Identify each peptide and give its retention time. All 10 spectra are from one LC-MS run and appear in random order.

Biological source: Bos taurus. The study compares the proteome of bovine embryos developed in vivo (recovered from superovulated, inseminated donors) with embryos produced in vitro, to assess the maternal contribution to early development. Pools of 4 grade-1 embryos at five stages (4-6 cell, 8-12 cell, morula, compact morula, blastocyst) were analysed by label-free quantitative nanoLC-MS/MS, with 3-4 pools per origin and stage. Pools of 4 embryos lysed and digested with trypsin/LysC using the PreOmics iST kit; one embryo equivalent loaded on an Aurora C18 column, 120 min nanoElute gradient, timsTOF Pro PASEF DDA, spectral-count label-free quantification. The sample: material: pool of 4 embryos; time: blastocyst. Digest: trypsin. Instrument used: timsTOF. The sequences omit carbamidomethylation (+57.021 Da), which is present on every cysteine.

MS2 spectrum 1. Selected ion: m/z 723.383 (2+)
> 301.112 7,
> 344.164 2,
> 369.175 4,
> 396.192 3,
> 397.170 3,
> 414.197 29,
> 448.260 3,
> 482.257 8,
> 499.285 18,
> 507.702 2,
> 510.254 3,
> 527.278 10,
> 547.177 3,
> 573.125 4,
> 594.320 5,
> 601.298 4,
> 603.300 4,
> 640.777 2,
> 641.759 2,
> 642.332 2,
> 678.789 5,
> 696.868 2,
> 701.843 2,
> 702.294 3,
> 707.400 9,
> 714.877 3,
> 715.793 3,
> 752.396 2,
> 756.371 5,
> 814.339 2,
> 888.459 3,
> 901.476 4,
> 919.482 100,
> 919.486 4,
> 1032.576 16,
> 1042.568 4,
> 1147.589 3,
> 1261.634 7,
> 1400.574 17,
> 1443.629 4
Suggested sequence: LANDLPDLFQTAK
Posterior probability: 99%
Peaks accounted for:
301.112: internal-AND
396.192: b(4)-H2O
397.170: b(4)-NH3
414.197: b(4)
499.285: a(5)
510.254: b(5)-NH3
527.278: b(5)
594.320: y(5)
601.298: internal-PDLFQ
707.400: y(6)
714.877: parent-NH3++
901.476: y(8)-H2O
919.486: y(8)
1032.576: y(9)
1147.589: y(10)
1261.634: y(11)
RT (min): 72.6

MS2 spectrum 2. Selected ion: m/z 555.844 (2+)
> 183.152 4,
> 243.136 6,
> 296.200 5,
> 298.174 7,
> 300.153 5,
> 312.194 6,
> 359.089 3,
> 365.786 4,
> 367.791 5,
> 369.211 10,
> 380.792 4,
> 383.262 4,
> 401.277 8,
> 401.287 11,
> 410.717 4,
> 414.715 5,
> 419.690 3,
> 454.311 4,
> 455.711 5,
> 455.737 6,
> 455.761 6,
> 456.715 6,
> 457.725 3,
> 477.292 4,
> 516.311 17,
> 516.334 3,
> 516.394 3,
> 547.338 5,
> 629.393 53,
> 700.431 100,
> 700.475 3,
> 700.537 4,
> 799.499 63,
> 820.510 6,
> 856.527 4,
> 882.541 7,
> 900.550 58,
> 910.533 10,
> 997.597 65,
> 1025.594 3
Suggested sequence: LPTVALDLLR
Posterior probability: 99%
Peaks accounted for:
298.174: internal-PTV
300.153: internal-ALD
312.194: b(3)
369.211: internal-PTVA
401.287: y(3)
516.311: y(4)
547.338: parent-NH3++
629.393: y(5)
700.431: y(6)
799.499: y(7)
882.541: y(8)-H2O
900.550: y(8)
997.597: y(9)
RT (min): 78.7

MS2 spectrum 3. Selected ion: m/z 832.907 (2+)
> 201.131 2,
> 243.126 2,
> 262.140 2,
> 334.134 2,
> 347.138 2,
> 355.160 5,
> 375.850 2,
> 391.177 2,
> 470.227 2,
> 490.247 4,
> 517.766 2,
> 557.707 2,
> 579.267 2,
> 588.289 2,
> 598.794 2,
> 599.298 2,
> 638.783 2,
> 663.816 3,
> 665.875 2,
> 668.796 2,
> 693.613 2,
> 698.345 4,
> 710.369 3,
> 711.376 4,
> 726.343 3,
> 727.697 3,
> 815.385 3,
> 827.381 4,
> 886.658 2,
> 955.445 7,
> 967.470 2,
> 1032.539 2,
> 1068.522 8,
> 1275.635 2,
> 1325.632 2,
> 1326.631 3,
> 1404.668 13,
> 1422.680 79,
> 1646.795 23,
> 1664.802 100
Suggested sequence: ELPEQLQEHAVEDK
Posterior probability: 99%
Peaks accounted for:
262.140: y(2)
355.160: internal-PEQ
391.177: y(3)
490.247: y(4)
579.267: b(5)-H2O
588.289: b(10)++
598.794: y(10)++
599.298: y(10)++ isotope
698.345: y(6)
710.369: b(6)
827.381: y(7)
955.445: y(8)
967.470: b(8)
1068.522: y(9)
1325.632: y(11)
1326.631: y(11) isotope
1404.668: y(12)-H2O
1422.680: y(12)
1664.802: parent
RT (min): 34.1

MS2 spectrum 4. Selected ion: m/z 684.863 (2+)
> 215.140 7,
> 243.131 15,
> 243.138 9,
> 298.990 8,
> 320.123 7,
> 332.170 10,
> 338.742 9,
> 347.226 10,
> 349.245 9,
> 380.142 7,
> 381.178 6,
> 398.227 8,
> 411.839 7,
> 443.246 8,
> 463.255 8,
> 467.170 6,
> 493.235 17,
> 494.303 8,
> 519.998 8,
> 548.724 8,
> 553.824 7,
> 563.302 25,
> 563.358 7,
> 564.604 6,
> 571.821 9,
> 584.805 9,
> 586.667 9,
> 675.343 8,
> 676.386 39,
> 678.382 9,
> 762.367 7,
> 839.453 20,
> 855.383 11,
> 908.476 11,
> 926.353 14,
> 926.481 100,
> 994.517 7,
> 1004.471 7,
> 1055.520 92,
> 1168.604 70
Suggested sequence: SILESYLTDSIK
Posterior probability: 99%
Peaks accounted for:
215.140: internal-LT
243.131: internal-LE
347.226: y(3)
380.142: internal-ESY
443.246: b(4)
563.302: y(5)
584.805: y(10)++
676.386: y(6)
839.453: y(7)
908.476: y(8)-H2O
926.481: y(8)
1055.520: y(9)
1168.604: y(10)
RT (min): 73.5

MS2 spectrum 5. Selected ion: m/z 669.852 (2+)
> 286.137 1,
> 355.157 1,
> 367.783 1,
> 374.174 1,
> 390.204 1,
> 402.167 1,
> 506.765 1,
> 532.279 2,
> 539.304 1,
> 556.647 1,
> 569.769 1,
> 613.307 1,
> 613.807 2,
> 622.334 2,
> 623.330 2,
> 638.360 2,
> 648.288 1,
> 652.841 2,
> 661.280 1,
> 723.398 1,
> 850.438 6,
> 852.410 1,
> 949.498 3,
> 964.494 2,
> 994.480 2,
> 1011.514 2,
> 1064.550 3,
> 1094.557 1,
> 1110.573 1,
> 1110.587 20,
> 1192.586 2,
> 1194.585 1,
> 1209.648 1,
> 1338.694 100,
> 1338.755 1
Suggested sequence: LDVGPRPDVNEK
Posterior probability: 99%
Peaks accounted for:
390.204: y(3)
532.279: b(10)++
613.307: y(11)++
638.360: b(6)
850.438: b(8)
949.498: b(9)
994.480: y(9)-NH3
1011.514: y(9)
1110.587: y(10)
1192.586: b(11)
1338.694: parent
RT (min): 24.2

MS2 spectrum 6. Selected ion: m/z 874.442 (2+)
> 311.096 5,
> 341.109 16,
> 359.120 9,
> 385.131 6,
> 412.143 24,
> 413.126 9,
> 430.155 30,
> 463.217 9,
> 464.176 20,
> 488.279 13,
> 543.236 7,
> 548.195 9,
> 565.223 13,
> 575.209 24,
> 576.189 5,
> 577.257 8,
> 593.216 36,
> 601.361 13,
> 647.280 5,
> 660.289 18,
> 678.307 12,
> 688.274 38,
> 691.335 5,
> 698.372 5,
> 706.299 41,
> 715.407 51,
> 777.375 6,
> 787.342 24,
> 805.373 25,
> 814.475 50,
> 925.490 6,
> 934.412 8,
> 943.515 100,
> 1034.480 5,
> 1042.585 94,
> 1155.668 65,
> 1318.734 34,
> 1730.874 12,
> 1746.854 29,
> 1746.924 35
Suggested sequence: ENDAYLVEVNLNNIK
Posterior probability: 99%
Peaks accounted for:
341.109: b(3)-H2O
359.120: b(3)
412.143: b(4)-H2O
413.126: b(4)-NH3
430.155: b(4)
463.217: internal-DAYL
464.176: internal-NDAY
488.279: y(4)
565.223: a(5)
575.209: b(5)-H2O
576.189: b(5)-NH3
593.216: b(5)
601.361: y(5)
678.307: a(6)
698.372: y(6)-NH3
706.299: b(6)
715.407: y(6)
777.375: a(7)
805.373: b(7)
814.475: y(7)
934.412: b(8)
943.515: y(8)
1042.585: y(9)
1155.668: y(10)
1318.734: y(11)
RT (min): 72.6

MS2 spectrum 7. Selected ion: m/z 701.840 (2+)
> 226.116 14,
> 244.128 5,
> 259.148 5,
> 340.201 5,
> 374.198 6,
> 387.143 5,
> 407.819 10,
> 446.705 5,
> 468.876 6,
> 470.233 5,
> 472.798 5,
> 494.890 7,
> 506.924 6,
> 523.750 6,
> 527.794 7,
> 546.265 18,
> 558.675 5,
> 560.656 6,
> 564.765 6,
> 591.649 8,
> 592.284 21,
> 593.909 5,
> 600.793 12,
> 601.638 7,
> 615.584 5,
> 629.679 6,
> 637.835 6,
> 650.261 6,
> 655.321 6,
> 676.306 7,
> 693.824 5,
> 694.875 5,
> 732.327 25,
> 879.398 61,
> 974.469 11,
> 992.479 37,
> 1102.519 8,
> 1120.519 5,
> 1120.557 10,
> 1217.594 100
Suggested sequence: ANPQLFADFHDK
Posterior probability: 99%
Peaks accounted for:
226.116: internal-PQ
244.128: y(2)-H2O
546.265: y(4)
600.793: y(10)-NH3++
732.327: y(6)
879.398: y(7)
974.469: y(8)-H2O
992.479: y(8)
1102.519: y(9)-H2O
1217.594: y(10)
RT (min): 42.7

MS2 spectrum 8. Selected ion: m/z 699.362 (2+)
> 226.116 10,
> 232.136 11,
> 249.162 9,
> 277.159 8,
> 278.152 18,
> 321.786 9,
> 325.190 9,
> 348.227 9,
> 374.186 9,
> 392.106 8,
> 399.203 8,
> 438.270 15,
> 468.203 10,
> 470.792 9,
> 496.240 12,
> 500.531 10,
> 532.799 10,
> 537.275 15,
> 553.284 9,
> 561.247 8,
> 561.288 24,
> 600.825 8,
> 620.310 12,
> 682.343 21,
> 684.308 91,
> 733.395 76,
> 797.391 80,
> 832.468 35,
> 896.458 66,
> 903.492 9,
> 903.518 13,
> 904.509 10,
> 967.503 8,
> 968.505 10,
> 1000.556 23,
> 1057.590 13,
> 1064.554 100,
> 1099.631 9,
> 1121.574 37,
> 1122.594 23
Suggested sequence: YLGPAVLM(+15.99)QAYR
Posterior probability: 99%
Peaks accounted for:
226.116: internal-GPA
249.162: a(2)
277.159: b(2)
399.203: y(6)++
537.275: y(4)
561.288: y(10)++
620.310: y(5)-CH4SO
684.308: y(5)
733.395: y(6)-CH4SO
797.391: y(6)
832.468: y(7)-CH4SO
896.458: y(7)
967.503: y(8)
968.505: y(8) isotope
1000.556: y(9)-CH4SO
1064.554: y(9)
1121.574: y(10)
RT (min): 59.7

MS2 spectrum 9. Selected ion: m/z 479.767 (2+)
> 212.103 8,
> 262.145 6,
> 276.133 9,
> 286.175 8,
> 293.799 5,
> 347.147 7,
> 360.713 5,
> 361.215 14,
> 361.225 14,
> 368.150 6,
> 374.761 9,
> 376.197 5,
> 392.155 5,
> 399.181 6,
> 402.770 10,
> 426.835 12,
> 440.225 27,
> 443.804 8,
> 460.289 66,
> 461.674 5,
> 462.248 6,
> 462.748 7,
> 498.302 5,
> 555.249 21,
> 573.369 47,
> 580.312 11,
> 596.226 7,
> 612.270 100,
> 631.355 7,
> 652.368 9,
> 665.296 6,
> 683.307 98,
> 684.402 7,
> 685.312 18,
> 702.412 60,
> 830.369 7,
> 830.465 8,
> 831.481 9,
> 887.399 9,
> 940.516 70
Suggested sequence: QQEIVVSR
Posterior probability: 99%
Peaks accounted for:
286.175: internal-VVS
361.215: y(3)
368.150: b(3)-H2O
460.289: y(4)
573.369: y(5)
580.312: b(5)-H2O
684.402: y(6)-H2O
702.412: y(6)
830.465: y(7)
RT (min): 14.0

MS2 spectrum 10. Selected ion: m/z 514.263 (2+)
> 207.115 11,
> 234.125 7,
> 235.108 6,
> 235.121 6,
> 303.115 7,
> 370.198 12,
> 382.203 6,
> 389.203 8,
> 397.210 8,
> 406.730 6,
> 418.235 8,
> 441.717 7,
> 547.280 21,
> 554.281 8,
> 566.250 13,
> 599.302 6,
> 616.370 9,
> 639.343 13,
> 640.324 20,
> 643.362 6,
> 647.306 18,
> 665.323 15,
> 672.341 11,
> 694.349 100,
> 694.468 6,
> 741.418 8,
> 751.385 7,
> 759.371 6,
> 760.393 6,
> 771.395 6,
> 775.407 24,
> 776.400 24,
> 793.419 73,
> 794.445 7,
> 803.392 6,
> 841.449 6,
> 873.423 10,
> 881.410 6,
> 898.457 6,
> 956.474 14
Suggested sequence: AYVFERDK
Posterior probability: 99%
Peaks accounted for:
207.115: a(2)
235.108: b(2)
397.210: y(6)++
418.235: y(3)
547.280: y(4)
694.349: y(5)
775.407: y(6)-H2O
776.400: y(6)-NH3
793.419: y(6)
881.410: b(7)
956.474: y(7)
RT (min): 12.7